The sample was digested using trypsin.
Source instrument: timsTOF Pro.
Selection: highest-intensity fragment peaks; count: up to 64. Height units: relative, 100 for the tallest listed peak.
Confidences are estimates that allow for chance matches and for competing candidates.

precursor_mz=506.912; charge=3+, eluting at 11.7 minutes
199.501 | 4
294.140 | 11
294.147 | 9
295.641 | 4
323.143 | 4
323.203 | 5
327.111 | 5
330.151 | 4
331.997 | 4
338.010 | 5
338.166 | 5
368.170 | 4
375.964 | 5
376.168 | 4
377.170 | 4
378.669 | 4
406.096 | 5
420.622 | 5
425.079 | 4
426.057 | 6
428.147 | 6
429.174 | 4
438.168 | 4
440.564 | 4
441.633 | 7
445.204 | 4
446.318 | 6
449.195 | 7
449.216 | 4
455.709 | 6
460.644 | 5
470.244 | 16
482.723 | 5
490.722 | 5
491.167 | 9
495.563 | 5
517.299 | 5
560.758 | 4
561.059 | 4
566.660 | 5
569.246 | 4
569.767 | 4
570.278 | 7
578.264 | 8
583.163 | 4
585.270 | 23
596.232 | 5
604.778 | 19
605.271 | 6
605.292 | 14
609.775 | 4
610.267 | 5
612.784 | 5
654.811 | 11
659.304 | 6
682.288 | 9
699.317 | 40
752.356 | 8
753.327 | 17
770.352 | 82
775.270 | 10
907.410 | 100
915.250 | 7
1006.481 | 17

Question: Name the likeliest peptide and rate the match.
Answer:
- NPVAMVHANDGTHR, probability 99%

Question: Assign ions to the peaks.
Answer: {"y8": 907.41, "y7": 770.35, "y6": 699.32, "y5": 585.27, "y11^2+": 604.78, "y9": 1006.48, "y7-NH3": 753.33, "y4": 470.24, "b3-NH3": 294.15, "y6-NH3": 682.29, "y7-H2O": 752.36, "y8-H2O^2+": 445.20, "internal HAN": 323.14, "y7-NH3^2+": 377.17, "y10-NH3^2+": 560.76}